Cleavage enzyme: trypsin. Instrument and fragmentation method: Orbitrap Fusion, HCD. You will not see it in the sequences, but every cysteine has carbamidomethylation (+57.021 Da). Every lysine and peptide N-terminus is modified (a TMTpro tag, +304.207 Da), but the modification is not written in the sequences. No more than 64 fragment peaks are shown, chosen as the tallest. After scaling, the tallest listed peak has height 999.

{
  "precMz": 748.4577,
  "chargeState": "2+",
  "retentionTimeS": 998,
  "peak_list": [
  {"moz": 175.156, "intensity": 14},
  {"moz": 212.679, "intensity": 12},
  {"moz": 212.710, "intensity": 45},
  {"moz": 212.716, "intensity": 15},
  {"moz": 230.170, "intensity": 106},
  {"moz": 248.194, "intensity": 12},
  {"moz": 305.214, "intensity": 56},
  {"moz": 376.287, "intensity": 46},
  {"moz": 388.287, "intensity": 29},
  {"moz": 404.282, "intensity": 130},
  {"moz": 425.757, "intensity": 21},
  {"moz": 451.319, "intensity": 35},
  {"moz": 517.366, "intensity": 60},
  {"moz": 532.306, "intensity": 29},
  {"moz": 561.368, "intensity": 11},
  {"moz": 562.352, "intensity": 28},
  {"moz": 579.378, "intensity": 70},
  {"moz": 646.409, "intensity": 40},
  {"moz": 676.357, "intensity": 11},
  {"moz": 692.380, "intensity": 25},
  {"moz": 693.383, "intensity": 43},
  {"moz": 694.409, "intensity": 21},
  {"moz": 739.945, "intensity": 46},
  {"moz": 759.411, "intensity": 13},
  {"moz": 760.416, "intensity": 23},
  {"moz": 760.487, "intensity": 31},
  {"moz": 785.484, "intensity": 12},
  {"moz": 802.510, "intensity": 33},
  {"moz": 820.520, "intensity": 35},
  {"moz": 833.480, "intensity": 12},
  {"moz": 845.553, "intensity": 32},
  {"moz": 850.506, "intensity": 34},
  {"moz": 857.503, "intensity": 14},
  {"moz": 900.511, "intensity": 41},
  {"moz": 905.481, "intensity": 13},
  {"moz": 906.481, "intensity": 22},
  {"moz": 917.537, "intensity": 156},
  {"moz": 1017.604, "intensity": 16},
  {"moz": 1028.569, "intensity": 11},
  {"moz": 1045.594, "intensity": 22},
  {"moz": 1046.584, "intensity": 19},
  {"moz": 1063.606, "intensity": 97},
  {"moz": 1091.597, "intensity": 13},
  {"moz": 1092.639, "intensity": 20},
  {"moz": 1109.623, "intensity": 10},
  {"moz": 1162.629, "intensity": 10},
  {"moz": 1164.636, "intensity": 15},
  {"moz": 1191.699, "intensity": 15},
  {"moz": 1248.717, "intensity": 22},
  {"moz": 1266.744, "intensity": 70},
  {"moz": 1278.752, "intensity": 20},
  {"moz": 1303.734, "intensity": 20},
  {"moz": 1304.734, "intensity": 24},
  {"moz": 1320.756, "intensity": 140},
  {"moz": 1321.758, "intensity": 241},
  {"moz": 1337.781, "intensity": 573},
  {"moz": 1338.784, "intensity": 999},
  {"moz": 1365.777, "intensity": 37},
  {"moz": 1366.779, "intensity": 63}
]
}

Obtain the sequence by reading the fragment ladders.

In neutral form, the 2+ precursor at m/z 748.4577 has a mass of 1494.901 Da.

y ladder from the C-terminus, baseline water + proton = 19.018:
y1 451.319: +432.301 = K(+304.21)
y2 579.378: +128.059 = Q
y3 694.409: +115.031 = D
y4 850.506: +156.097 = R
y6 1092.639: +242.133 = a gap that may be E + L/I (this step gives no order)
MH+ - last y ion: 403.27 = V with the terminal +304.21

b ladder, read from the N-terminal end, beginning with a proton (1.007):
b1 404.282: +403.275 = V with the terminal +304.21
b2 517.366: +113.084 = L/I
b3 646.409: +129.043 = E
b4 802.510: +156.101 = R
b5 917.537: +115.027 = D
b6 1045.594: +128.057 = Q
Mass difference, last b ion to MH+ minus H2O: 432.30 = K(+304.21)

Result: VLERDQK, 1494.902 Da (calculated). Note that the steps do not separate L from I.

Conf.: very high
Fragment matches: {"305.214": "tag ion", "376.287": "a1", "404.282": "b1", "425.757": "y4++", "451.319": "y1", "517.366": "b2", "561.368": "y2-H2O", "562.352": "y2-NH3", "579.378": "y2", "646.409": "b3", "694.409": "y3", "739.945": "prec-NH3++", "785.484": "b4-NH3", "802.510": "b4", "833.480": "y4-NH3", "850.506": "y4", "900.511": "b5-NH3", "917.537": "b5", "1017.604": "a6", "1028.569": "b6-NH3", "1045.594": "b6", "1092.639": "y6"}